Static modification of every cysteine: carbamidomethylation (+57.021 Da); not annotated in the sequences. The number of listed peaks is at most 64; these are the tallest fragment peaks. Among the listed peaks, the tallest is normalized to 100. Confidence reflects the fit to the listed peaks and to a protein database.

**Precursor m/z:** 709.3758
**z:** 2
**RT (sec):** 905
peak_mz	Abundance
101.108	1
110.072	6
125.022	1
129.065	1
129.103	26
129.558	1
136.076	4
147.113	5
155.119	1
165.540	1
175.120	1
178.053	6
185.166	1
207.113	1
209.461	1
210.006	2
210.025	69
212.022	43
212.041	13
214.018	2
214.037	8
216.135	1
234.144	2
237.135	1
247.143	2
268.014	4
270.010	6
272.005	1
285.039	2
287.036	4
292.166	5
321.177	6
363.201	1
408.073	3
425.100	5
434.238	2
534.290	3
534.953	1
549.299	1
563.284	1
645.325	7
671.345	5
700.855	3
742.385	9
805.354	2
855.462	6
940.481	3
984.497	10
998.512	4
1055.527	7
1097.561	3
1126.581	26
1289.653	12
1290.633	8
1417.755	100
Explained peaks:
  101.108 a1
  110.072 immonium H
  129.103 y1-H2O
  136.076 immonium Y
  147.113 y1
  216.135 y2-H2O
  234.144 y2
  292.166 b2
  321.177 y3
  363.201 b3
  434.238 b4
  534.290 y5
  549.299 b10^2
  563.284 b5
  645.325 y12^2
  671.345 y6
  700.855 p-NH3^2
  742.385 y7
  855.462 y8
  984.497 y9
  998.512 b9
  1055.527 y10
  1097.561 b10
  1126.581 y11
  1289.653 y12
Sequences that fit:
1. KYAAEIAHNVSSK, 99%
Chemical formula: C62H100N18O20 | Bonds covered: 12 of 12 | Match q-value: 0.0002 | Protein: Ribosomal protein L32, putative (ACA1_334790, L8GXK0) | Location: 92-104 | Protein's organism: Acanthamoeba castellanii | Measured neutral mass: 1416.737 Da

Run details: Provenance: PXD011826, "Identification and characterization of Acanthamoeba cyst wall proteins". This sample is of Acanthamoeba castellanii str. Neff origin. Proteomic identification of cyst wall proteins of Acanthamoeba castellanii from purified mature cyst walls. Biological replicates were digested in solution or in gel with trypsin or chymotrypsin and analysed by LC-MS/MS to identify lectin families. Sample conditions: strain: Neff; material: purified mature cyst walls. For digestion, trypsin was used.